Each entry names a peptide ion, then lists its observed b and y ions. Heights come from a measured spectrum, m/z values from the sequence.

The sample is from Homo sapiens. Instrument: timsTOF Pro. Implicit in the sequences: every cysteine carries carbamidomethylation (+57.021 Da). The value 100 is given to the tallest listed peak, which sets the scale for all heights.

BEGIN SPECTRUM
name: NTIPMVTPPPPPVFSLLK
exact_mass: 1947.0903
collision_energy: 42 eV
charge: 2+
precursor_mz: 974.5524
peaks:
329.182 ... 86 (b3)
557.275 ... 100 (b5)
656.344 ... 44 (b6)
757.391 ... 72 (b7)
854.444 ... 66 (b8)
900.555 ... 51 (y8)
997.608 ... 44 (y9)
1048.550 ... 64 (b10)
1094.661 ... 58 (y10)
1191.714 ... 62 (y11)
1292.761 ... 46 (y12)
1619.923 ... 45 (y15)
END SPECTRUM

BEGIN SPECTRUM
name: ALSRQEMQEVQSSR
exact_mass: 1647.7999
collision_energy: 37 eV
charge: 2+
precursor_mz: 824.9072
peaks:
477.242 ... 100 (y4)
576.310 ... 47 (y5)
685.363 ... 15 (b6)
705.353 ... 47 (y6)
816.403 ... 6 (b7)
833.411 ... 37 (y7)
964.452 ... 70 (y8)
1093.494 ... 59 (y9)
1221.553 ... 37 (y10)
1300.631 ... 59 (b11)
END SPECTRUM

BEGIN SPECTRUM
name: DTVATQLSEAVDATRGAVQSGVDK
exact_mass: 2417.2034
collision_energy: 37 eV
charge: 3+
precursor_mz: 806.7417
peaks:
387.187 ... 67 (b4)
418.230 ... 53 (y4)
488.235 ... 47 (b5)
505.262 ... 54 (y5)
616.294 ... 48 (b6)
633.320 ... 100 (y6)
652.334 ... 31 (y13^2)
729.378 ... 49 (b7)
732.389 ... 42 (y7)
803.426 ... 28 (y8)
808.400 ... 80 (b16^2)
845.424 ... 35 (y17^2)
860.447 ... 85 (y9)
893.453 ... 47 (b18^2)
901.966 ... 63 (y18^2)
945.452 ... 60 (b9)
957.482 ... 73 (b19^2)
1016.490 ... 43 (b10)
1016.519 ... 29 (y20^2)
1115.558 ... 62 (b11)
END SPECTRUM

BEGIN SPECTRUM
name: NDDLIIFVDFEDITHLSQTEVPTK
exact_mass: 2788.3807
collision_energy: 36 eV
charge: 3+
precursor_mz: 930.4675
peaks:
345.104 ... 22 (b3)
345.213 ... 55 (y3)
458.188 ... 100 (b4)
570.306 ... 62 (y10^2)
571.272 ... 83 (b5)
674.372 ... 44 (y6)
684.356 ... 37 (b6)
831.425 ... 41 (b7)
930.455 ... 72 (y16^2)
930.493 ... 31 (b8)
979.989 ... 75 (y17^2)
1002.547 ... 40 (y9)
1053.523 ... 72 (y18^2)
1110.065 ... 47 (y19^2)
1166.607 ... 53 (y20^2)
1223.149 ... 27 (y21^2)
1240.653 ... 39 (y11)
1280.663 ... 56 (y22^2)
END SPECTRUM

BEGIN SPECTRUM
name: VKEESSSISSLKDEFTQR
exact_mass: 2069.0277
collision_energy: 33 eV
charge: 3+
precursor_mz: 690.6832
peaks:
486.256 ... 65 (b4)
660.320 ... 13 (b6)
680.336 ... 37 (y5)
747.352 ... 23 (b7)
749.381 ... 27 (y13^2)
792.897 ... 59 (y14^2)
795.363 ... 49 (y6)
857.418 ... 68 (y15^2)
921.939 ... 100 (y16^2)
923.458 ... 9 (y7)
947.468 ... 22 (b9)
985.987 ... 40 (y17^2)
1034.500 ... 25 (b10)
1123.574 ... 45 (y9)
1147.584 ... 63 (b11)
1210.606 ... 37 (y10)
END SPECTRUM

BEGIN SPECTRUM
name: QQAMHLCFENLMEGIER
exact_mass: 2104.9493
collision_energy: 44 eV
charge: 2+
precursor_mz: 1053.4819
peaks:
304.162 ... 100 (y2)
328.162 ... 95 (b3)
603.310 ... 95 (y5)
709.345 ... 59 (b6)
734.350 ... 48 (y6)
869.376 ... 57 (b7)
1090.520 ... 48 (y9)
1510.703 ... 40 (y12)
1647.762 ... 76 (y13)
END SPECTRUM

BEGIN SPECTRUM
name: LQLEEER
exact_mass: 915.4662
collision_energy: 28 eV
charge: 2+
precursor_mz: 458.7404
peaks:
304.162 ... 23 (y2)
433.204 ... 30 (y3)
562.247 ... 71 (y4)
675.331 ... 100 (y5)
803.389 ... 12 (y6)
END SPECTRUM

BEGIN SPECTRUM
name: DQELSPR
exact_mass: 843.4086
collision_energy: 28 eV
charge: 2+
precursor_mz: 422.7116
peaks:
244.093 ... 31 (b2)
359.204 ... 28 (y3)
373.135 ... 16 (b3)
472.288 ... 100 (y4)
601.330 ... 87 (y5)
729.389 ... 26 (y6)
END SPECTRUM

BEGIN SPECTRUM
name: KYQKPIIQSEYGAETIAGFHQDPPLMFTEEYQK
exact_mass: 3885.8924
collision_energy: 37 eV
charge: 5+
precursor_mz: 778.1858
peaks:
420.224 ... 43 (b3)
438.235 ... 60 (y3)
543.819 ... 56 (b9^2)
548.319 ... 30 (b4)
567.277 ... 33 (y4)
608.340 ... 11 (b10^2)
689.872 ... 20 (b11^2)
691.837 ... 18 (y11^2)
696.320 ... 32 (y5)
718.383 ... 37 (b12^2)
753.901 ... 57 (b13^2)
758.456 ... 28 (b6)
797.368 ... 46 (y6)
818.422 ... 44 (b14^2)
868.946 ... 27 (b15^2)
871.540 ... 37 (b7)
881.909 ... 36 (y14^2)
925.488 ... 43 (b16^2)
944.436 ... 100 (y7)
955.443 ... 4 (y15^2)
983.954 ... 45 (y16^2)
989.518 ... 39 (b18^2)
999.599 ... 23 (b8)
1019.472 ... 18 (y17^2)
1063.052 ... 18 (b19^2)
1075.476 ... 6 (y8)
1076.014 ... 21 (y18^2)
1131.581 ... 35 (b20^2)
1226.578 ... 47 (y21^2)
1253.124 ... 34 (b22^2)
END SPECTRUM